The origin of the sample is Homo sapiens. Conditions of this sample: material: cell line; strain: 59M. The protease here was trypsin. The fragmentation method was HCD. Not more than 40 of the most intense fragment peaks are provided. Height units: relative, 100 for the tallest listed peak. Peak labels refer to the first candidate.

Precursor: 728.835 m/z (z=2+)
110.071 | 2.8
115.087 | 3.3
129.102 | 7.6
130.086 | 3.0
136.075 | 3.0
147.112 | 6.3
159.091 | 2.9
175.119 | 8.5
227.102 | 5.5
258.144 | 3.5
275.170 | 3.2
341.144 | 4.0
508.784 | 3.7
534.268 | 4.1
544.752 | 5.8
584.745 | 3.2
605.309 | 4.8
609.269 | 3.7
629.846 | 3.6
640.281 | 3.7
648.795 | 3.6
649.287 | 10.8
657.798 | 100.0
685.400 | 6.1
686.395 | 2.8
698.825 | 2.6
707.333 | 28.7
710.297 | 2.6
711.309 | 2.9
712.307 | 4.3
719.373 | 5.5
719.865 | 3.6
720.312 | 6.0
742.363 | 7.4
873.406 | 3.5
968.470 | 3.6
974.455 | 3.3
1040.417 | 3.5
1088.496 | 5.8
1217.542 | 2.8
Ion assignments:
147.112	y1
275.170	y2
534.268	y4
605.309	y5
742.363	y6
873.406	y7
974.455	y8
1088.496	y9
544.752	y9++
1217.542	y10
609.269	y10++
657.798	y11++
129.102	y1-H2O
130.086	y1-NH3
258.144	y2-NH3
648.795	y11-H2O++
649.287	y11-NH3++
115.087	a1
720.312	precursor-NH3++
227.102	int. PE
341.144	int. PEN
110.071	Imm-H
Best match: [+43.0058]-VPENTMHAMQQK, probability 0.99
Calculated mass: 1455.6599 Da
Cleavages seen: 10 of 11
Protein: Alpha-actinin-1 (ACTN1, P12814)
Precursor neutral mass: 1455.655 Da
Residues the ladder does not order: M9-Q10